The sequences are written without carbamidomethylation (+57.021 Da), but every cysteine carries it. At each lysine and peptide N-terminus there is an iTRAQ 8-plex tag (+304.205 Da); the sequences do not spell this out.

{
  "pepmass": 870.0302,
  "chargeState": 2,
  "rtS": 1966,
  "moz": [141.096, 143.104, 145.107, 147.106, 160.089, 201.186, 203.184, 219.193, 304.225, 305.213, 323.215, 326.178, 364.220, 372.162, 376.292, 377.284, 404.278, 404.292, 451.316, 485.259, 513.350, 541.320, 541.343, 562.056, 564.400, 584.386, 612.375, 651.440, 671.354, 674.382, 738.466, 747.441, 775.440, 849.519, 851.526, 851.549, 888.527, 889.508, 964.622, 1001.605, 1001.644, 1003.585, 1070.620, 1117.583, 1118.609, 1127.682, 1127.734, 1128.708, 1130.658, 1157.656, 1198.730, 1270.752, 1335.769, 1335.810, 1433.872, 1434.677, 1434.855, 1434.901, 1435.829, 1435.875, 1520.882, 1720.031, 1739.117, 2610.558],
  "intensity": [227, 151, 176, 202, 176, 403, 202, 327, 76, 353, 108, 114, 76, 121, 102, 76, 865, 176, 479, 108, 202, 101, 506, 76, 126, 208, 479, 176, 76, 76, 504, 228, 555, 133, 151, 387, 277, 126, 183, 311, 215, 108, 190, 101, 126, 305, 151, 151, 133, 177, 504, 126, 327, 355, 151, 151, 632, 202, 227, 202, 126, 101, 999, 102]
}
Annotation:
y1 +K 451.316
y2 +L 564.400
y3 +S 651.440
y4 +S 738.466
y5 +I 851.549
y6 +I 964.622
y7 +Y 1127.682
y8 +A 1198.730
y9 +H 1335.810
b1 +V 404.278
b2 +H 541.343
b3 +A 612.375
b4 +Y 775.440
b5 +I 888.527
b6 +I 1001.605
b7-H2O 1070.620
b8-H2O 1157.656
b9-H2O 1270.752
a1 376.292
a2 513.350
a3 584.386
a4 747.441
int. HAY 372.162
intact tag 305.213
Call: VHAYIISSLK
Estimated probability: 0.99
Calculated mass: 1738.0603 Da
Error: -8.3 ppm
Bonds covered: 9 of 9
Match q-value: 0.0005
Precursor neutral mass: 1738.046 Da
Residues whose order the peaks leave open: none

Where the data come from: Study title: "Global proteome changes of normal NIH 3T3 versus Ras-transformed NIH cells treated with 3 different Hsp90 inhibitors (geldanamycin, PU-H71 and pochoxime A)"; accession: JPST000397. Sample from Mus musculus. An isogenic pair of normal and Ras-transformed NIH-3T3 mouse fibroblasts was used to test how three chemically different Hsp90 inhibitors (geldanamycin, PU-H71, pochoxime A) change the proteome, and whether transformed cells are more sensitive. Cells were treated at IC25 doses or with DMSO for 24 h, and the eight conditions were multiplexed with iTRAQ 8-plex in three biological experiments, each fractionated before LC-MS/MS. The sample: material: cultured fibroblast cells; time: 24 h treatment; medium: DMEM with 10% fetal bovine serum; mixed in run: normal NIH-3T3 and Ras-transformed NIH-3T3 cells treated with vehicle (DMSO), geldanamycin, PU-H71 or pochoxime A. Proteolysis was carried out with trypsin. Instrument of acquisition: TripleTOF 5600.